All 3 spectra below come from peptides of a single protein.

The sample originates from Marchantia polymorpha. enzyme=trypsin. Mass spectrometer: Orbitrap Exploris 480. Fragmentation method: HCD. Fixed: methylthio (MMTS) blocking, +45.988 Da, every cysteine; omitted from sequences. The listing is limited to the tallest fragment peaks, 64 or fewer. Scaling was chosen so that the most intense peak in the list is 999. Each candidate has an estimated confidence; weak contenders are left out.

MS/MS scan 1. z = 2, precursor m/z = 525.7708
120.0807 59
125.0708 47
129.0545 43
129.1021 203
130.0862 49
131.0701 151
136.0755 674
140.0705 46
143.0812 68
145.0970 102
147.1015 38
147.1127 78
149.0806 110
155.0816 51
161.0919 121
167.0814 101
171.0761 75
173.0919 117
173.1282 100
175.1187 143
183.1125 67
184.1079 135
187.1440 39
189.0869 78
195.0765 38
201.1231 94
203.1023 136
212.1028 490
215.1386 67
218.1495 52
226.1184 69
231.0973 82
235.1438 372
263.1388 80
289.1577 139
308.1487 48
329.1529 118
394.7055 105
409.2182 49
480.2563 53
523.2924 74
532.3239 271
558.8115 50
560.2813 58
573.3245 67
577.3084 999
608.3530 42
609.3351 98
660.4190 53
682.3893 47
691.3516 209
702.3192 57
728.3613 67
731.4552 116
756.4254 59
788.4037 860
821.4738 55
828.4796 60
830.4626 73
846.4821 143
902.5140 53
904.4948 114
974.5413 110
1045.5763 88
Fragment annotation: 175.12 y1+, 409.22 y3+, 480.26 y4+, 577.31 y5+, 289.16 y5++, 691.35 y6+, 788.40 y7+, 394.71 y7++, 263.14 b2+, 560.28 y5-NH3+, 235.14 a2+, 143.08 AA internal, 184.11 PN-CO internal, 212.10 PN internal, 136.08 immonium Y
Rank 1: VYPNPAAYR
Certainty: near certain, 99%
Other candidates: none in contention

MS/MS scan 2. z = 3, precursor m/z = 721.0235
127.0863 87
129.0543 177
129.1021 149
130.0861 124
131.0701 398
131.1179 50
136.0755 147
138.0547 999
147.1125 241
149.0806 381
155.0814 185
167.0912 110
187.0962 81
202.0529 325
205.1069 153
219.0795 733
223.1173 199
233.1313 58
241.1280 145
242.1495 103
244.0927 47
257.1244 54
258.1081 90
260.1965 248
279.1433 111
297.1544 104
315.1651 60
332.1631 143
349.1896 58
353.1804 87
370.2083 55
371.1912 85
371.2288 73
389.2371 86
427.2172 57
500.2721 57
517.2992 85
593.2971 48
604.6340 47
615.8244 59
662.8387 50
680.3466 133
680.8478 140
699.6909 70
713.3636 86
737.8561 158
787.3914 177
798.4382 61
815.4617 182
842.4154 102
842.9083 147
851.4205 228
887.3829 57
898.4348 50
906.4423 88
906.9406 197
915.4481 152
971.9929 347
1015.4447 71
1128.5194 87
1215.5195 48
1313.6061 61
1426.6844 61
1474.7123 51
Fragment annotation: 147.11 y1+, 260.20 y2+, 389.24 y3+, 517.30 y4+, 815.46 y7+, 615.82 y11++, 680.35 y12++, 1474.71 y13+, 737.86 y13++, 787.39 y14++, 851.42 y15++, 915.45 y16++, 971.99 y17++, 219.08 b2+, 332.16 b3+, 129.10 y1-H2O+, 130.09 y1-NH3+, 371.23 y3-H2O+, 500.27 y4-NH3+, 798.44 y7-NH3+, 842.42 y15-H2O++, 842.91 y15-NH3++, 906.44 y16-H2O++, 906.94 y16-NH3++, 155.08 b2-CH4SO+, 699.69 precursor-CH4SO+++, 242.15 LQ internal, 244.09 N[Deamidated]Q internal, 257.12 QQ internal, 258.11 QE internal, 353.18 QEL-H2O internal, 370.21 LQQ internal, 371.19 QEL internal, 680.85 y12++ iso1
Rank 1: AM[Oxidation]LQQVDEGSRN[Deamidated]QAVQELK
Certainty: very likely, 95%
Other candidates: none in contention

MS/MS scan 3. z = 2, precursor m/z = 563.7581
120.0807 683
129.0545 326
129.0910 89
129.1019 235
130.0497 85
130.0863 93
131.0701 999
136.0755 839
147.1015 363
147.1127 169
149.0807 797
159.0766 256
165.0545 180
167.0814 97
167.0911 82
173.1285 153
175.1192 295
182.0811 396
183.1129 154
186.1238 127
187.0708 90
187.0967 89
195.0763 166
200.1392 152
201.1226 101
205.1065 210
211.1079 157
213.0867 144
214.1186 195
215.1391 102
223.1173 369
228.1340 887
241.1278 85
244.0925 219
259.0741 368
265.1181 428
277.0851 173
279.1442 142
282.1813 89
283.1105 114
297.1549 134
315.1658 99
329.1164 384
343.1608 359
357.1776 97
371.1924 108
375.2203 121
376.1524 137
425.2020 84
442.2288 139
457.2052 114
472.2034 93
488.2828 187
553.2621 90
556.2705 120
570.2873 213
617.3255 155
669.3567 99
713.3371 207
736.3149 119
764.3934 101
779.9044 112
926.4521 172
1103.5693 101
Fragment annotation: 182.08 y1+, 329.12 y2+, 228.13 b2+, 442.23 b4+, 570.29 b5+, 669.36 b6+, 265.12 y2-CH4SO+, 736.31 y6-CH4SO+, 211.11 b2-NH3+, 425.20 b4-NH3+, 553.26 b5-NH3+, 200.14 a2+, 343.16 VDQ internal, 357.18 QVE internal, 376.15 VEM[Oxidation] internal, 457.21 NVDQ internal, 472.20 DQVE internal, 136.08 immonium Y
Rank 1: INVDQVEM[Oxidation]Y
Certainty: near certain, 99%
Other candidates: none in contention

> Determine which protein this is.
Uncharacterized protein (AXG93_399s1250, A0A176WL04).